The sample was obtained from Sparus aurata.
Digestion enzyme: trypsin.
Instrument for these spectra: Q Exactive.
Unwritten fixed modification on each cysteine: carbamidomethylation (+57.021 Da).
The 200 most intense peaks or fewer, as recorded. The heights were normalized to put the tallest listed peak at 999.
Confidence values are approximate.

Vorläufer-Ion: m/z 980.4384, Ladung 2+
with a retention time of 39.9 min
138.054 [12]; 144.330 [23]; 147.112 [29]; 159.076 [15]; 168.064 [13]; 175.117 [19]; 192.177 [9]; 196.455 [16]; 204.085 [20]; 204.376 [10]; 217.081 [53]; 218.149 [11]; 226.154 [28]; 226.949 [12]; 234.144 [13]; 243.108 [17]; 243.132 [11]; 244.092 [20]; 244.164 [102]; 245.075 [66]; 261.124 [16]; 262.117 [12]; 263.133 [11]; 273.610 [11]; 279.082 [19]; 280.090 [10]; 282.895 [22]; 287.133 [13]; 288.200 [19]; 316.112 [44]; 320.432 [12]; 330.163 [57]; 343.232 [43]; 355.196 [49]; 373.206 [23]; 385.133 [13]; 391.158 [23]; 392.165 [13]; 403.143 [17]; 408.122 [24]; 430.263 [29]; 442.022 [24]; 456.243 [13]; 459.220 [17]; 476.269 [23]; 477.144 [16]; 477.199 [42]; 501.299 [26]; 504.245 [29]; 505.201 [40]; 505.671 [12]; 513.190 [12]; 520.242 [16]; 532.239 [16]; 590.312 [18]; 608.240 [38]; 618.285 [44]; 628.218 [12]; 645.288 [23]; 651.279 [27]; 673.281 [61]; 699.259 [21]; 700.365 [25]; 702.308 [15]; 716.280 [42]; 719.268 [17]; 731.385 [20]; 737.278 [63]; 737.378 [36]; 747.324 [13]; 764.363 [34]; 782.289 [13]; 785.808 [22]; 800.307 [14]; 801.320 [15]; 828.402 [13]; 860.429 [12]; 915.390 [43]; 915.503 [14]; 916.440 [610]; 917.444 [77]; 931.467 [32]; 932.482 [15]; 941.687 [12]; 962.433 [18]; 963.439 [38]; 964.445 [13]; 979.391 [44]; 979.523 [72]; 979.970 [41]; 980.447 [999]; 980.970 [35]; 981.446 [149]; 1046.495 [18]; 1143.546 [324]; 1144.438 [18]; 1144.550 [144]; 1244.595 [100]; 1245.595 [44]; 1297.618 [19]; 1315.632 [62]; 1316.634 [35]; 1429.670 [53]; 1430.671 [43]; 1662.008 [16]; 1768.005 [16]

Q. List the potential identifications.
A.
#1 DEASQNATPDAETEASPVK - 90%
#2 DEASQNATPDAETEASVPK - 10%

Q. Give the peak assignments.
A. y1 at 147.11, a2 at 217.08, b2 at 245.08, int ASQ at 287.13, b3 at 316.11, y3 at 343.23, int ASPV at 355.20, b4-H2O at 385.13, b4 at 403.14, y4 at 430.26, y5 at 501.30, b5-H2O at 513.19, b6-NH3 at 628.22, b7-NH3 at 699.26, b7 at 716.28, y7 at 731.39, b8-NH3 at 800.31, y8 at 860.43, y9 at 931.47, y10 at 1046.50, y11 at 1143.55, y11 M+1 at 1144.55, y12 at 1244.60, y12 M+1 at 1245.60, y13-H2O at 1297.62, y13 at 1315.63, y13 M+1 at 1316.63, y14 at 1429.67, y14 M+1 at 1430.67

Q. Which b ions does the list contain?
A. b2, b3, b4 and b7.

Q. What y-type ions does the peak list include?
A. y1, y3, y4, y5, y7, y8, y9, y10, y11, y12, y13 and y14.

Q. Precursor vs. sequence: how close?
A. Theory gives m/z 980.4425; the error is then -4.2 ppm.

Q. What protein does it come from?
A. PDS5 cohesin associated factor A (PDS5A, A0A671TFZ7), residues 1207 to 1225.